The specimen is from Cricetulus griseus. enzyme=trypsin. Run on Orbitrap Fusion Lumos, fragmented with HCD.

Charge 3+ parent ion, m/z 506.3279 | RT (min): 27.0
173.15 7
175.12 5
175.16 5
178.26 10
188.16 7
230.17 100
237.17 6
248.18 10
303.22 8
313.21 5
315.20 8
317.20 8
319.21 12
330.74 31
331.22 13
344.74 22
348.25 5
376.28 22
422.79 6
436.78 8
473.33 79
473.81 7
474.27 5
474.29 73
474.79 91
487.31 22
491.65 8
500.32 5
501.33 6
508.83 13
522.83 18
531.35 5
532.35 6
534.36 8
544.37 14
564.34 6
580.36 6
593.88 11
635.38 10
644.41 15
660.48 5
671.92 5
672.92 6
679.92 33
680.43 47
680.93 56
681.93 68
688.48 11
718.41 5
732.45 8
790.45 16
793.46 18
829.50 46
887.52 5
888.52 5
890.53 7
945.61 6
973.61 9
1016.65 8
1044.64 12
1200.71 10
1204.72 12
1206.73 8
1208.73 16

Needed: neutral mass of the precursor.
It is 1515.962 Da, since (m/z − 1.00728) × 3 gives that value.

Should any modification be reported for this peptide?
Yes. The peptide carries the following: a TMT 6/10/11-plex tag on the N-terminus, a TMT 6/10/11-plex tag on K2 and a TMT 6/10/11-plex tag on K8.

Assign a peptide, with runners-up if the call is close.
(tmt)-TK(tmt)PSTAPK(tmt) - confident

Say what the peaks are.
230.17 tag ion, 237.17 y2++, 303.22 a1, 331.22 b1, 344.74 b2++, 376.28 y1, 436.78 b4++, 473.33 y2, 487.31 b5++, 500.32 precursor-H2O+++, 522.83 b6++, 544.37 y3, 593.88 y7++, 660.48 a2, 688.48 b2, 732.45 y5, 829.50 y6, 945.61 a5, 973.61 b5, 1016.65 a6, 1044.64 b6

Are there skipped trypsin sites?
Count: 0.

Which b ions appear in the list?
b1, b2, b4, b5 and b6.